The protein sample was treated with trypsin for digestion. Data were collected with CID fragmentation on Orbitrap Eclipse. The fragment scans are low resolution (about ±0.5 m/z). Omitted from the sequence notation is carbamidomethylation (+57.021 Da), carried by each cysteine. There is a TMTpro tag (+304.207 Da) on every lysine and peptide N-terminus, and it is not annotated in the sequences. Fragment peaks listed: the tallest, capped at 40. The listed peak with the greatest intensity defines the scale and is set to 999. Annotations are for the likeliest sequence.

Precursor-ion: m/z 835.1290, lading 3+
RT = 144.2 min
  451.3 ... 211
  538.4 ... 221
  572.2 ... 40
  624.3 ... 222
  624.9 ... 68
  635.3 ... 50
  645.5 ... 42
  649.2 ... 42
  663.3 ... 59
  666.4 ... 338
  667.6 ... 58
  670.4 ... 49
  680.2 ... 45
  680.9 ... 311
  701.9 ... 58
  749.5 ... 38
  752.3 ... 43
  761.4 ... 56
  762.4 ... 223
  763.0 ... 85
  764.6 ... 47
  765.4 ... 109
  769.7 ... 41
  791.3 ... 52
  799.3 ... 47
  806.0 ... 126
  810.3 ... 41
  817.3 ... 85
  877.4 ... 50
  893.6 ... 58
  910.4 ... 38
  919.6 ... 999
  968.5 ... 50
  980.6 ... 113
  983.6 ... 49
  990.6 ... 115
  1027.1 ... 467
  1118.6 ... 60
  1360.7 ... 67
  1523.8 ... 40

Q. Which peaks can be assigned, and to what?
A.
mz,ion
451.3,y1
538.4,y2
666.4,y3
765.4,y4
893.6,y5
980.6,y6
877.4,b5
990.6,b6
1118.6,b7
624.3,b8++
1360.7,b9
680.9,b9++
1523.8,b10
762.4,b10++
806.0,b11++
919.6,b13++
983.6,b14++
1027.1,b15++
910.4,b13-H2O++
667.6,y3 13C

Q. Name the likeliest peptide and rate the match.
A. {"MAEQIIQEIYSQVQSK": "99%"}

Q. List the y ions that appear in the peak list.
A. y1, y2, y3, y4, y5 and y6.

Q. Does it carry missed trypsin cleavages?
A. There are none.

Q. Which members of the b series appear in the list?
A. b5, b6, b7, b8, b9, b10, b11, b13, b14 and b15.